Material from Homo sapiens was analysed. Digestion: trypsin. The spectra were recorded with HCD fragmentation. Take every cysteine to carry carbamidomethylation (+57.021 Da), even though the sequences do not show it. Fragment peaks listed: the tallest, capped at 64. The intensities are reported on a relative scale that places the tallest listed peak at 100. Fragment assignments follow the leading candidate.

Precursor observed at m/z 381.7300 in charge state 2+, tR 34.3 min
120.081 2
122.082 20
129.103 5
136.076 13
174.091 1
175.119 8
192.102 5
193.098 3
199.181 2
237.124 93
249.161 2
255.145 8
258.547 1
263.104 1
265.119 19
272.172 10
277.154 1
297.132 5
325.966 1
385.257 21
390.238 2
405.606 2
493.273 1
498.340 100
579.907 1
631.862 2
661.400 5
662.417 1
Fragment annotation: 175.119 y(1)+ +R; 272.172 y(2)+ +P; 385.257 y(3)+ +I; 498.340 y(4)+ +I; 661.400 y(5)+ +Y; 265.119 b(2)+ +TY; 255.145 y(2)-NH3+; 237.124 a(2)+; 249.161 int YI-CO; 277.154 int YI; 390.238 int YII; 136.076 Imm-Y
Candidate peptides:
1. TYIIPR | 0.90
2. TYLIPR | 0.10
Mods: none | Molecular formula: C36H59N9O9 | Matched intensity: 84% | Bond coverage: 5 of 5 | Observed mass: 761.445 Da | Residues the ladder does not order: none